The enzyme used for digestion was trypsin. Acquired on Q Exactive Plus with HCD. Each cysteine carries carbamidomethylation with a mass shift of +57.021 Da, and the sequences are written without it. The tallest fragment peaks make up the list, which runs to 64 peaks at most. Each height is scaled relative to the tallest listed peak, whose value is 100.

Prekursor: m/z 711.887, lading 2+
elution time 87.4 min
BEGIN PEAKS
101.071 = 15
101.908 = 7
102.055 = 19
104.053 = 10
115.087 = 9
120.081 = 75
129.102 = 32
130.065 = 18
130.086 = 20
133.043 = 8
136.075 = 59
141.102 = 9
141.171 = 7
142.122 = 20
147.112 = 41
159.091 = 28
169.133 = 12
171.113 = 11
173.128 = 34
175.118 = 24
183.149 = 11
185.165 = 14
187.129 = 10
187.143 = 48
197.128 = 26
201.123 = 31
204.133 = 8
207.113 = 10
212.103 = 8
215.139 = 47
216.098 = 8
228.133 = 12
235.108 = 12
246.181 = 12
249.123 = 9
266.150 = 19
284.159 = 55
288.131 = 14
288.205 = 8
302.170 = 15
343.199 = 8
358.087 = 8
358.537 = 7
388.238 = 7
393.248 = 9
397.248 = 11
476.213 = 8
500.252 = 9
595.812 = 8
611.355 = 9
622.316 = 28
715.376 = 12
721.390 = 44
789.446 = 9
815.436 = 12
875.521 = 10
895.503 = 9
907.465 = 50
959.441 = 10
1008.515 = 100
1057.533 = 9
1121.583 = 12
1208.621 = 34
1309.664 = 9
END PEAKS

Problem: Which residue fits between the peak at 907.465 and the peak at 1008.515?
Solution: The difference is 101.050, which corresponds to threonine (T), residue mass 101.048.

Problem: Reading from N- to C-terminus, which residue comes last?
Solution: Lysine, K.

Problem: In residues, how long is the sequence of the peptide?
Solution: 12 residues long.

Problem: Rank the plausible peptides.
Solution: LTSITWVNDFVK, very high, 99%

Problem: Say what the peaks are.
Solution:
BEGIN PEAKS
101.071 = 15 unknown
101.908 = 7 unknown
102.055 = 19 unknown
104.053 = 10 unknown
115.087 = 9 unknown
120.081 = 75 immonium F
129.102 = 32 y1-H2O
130.065 = 18 unknown
130.086 = 20 y1-NH3
133.043 = 8 unknown
136.075 = 59 unknown
141.102 = 9 unknown
141.171 = 7 unknown
142.122 = 20 unknown
147.112 = 41 y1
159.091 = 28 immonium W
169.133 = 12 unknown
171.113 = 11 unknown
173.128 = 34 internal SI-CO
175.118 = 24 unknown
183.149 = 11 unknown
185.165 = 14 unknown
187.129 = 10 unknown
187.143 = 48 a2
197.128 = 26 b2-H2O
201.123 = 31 internal SI
204.133 = 8 unknown
207.113 = 10 unknown
212.103 = 8 unknown
215.139 = 47 b2
216.098 = 8 unknown
228.133 = 12 unknown
235.108 = 12 unknown
246.181 = 12 y2
249.123 = 9 unknown
266.150 = 19 unknown
284.159 = 55 b3-H2O
288.131 = 14 internal TW
288.205 = 8 unknown
302.170 = 15 b3
343.199 = 8 unknown
358.087 = 8 unknown
358.537 = 7 unknown
388.238 = 7 unknown
393.248 = 9 y3
397.248 = 11 b4-H2O
476.213 = 8 internal VNDF
500.252 = 9 unknown
595.812 = 8 y10-H2O++
611.355 = 9 unknown
622.316 = 28 y5
715.376 = 12 unknown
721.390 = 44 y6
789.446 = 9 unknown
815.436 = 12 unknown
875.521 = 10 unknown
895.503 = 9 unknown
907.465 = 50 y7
959.441 = 10 unknown
1008.515 = 100 y8
1057.533 = 9 unknown
1121.583 = 12 y9
1208.621 = 34 y10
1309.664 = 9 y11
END PEAKS